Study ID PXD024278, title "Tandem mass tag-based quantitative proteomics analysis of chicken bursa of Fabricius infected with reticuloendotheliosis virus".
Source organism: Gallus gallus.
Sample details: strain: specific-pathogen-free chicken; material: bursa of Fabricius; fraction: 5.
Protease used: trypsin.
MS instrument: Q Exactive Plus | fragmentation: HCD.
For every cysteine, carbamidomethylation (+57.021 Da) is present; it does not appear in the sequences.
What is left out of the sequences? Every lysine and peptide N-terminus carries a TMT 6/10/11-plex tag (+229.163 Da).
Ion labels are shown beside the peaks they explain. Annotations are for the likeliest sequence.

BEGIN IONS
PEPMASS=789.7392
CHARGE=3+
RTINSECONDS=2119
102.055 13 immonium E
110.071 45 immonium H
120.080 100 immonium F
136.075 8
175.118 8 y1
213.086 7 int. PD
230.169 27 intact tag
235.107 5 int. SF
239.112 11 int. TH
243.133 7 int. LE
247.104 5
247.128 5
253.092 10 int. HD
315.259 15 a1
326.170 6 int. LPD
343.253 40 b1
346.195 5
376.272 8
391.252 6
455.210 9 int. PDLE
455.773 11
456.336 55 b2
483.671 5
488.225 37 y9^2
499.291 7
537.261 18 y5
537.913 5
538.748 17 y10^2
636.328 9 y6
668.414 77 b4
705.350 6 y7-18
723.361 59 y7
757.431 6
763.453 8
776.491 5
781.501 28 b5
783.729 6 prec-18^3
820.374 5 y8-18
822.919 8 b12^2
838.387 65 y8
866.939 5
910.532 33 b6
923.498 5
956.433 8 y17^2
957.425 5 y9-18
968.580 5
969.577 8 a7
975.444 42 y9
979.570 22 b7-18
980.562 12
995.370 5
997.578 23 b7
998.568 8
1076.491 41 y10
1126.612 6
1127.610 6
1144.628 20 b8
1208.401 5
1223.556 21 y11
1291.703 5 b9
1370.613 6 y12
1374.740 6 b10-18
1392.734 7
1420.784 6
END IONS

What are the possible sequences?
{"LLPDLESFFTHDSVSTSSR": "secure, 99%"}

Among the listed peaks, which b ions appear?
b1, b2, b4, b5, b6, b7, b8, b9 and b12.